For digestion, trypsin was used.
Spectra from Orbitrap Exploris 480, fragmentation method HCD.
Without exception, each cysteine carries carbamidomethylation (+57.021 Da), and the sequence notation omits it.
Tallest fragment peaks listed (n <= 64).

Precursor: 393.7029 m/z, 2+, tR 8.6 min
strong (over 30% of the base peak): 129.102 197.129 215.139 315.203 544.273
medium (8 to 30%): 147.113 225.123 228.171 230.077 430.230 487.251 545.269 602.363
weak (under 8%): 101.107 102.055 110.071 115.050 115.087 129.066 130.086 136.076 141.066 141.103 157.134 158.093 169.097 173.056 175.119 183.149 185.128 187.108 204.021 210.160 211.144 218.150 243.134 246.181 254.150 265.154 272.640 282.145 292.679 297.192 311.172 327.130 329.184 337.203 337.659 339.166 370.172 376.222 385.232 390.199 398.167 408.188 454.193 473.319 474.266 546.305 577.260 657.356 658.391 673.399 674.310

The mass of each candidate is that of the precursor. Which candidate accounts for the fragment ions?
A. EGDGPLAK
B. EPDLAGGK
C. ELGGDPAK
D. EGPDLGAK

It's C: ELGGDPAK. b and y ions matched in the spectrum: 4 for A, 3 for B, 10 for C and 4 for D.

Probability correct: 99%
Fragment matches:
imm. K: 101.107
a1: 102.055
int GG: 115.050
y1-H2O: 129.102
y1-NH3: 130.086
int PA-CO: 141.103
y1: 147.113
int PA: 169.097
int GD: 173.056
a2: 215.139
y2: 218.150
b2-H2O: 225.123
int GGD: 230.077
b2: 243.134
y6^2+: 272.640
b3-H2O: 282.145
y3-H2O: 297.192
y3: 315.203
int GGDP: 327.130
y7^2+: 329.184
b4-H2O: 339.166
y4: 430.230
b5-H2O: 454.193
y5: 487.251
y6: 544.273
y7: 657.356